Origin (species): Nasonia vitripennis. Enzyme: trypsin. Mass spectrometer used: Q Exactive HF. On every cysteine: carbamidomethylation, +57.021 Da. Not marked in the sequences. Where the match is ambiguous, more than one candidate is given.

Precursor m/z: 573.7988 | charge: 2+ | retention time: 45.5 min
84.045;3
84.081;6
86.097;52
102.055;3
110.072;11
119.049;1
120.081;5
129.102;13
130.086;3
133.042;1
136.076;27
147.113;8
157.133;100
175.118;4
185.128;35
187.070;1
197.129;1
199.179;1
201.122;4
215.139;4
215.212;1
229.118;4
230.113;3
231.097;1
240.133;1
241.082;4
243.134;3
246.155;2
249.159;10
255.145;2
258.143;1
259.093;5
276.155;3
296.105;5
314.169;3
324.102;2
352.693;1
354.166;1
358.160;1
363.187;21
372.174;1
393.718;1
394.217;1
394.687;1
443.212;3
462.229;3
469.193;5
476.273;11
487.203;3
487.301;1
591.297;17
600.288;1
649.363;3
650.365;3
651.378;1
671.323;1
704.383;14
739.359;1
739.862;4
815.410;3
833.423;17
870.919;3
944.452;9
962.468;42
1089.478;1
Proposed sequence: AIEEIDISEK (confidence 0.99)
Elemental formula: C49H83N11O20 | Calculated mass: 1145.5816 Da | Share of listed intensity explained: 78% | Bond coverage: 8 of 9 | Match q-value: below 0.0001 | Protein: Uncharacterized protein (100119412, A0A7M7G403) | Protein positions: 701-710 | Species: Nasonia vitripennis | Observed mass: 1145.583 Da
Fragment ions: {"Imm-E-H2O": 84.045, "Imm-K-NH3": 84.081, "Imm-L/I": 86.097, "Imm-E": 102.055, "y1-H2O": 129.102, "y1-NH3": 130.086, "y1": 147.113, "a2": 157.133, "b2": 185.128, "internal IS": 201.122, "internal IE-CO": 215.139, "internal ID": 229.118, "internal EE-CO": 231.097, "internal EE-H2O": 241.082, "internal IE": 243.134, "y2-H2O": 258.143, "internal EE": 259.093, "y2": 276.155, "b3": 314.169, "y6++": 352.693, "internal IEE-H2O": 354.166, "internal EID": 358.160, "y3": 363.187, "internal IEE": 372.174, "b4": 443.212, "y4": 476.273, "internal EEID": 487.203, "y5": 591.297, "b6": 671.323, "y6": 704.383, "y7-H2O": 815.410, "y7": 833.423, "y8-H2O": 944.452, "y8": 962.468}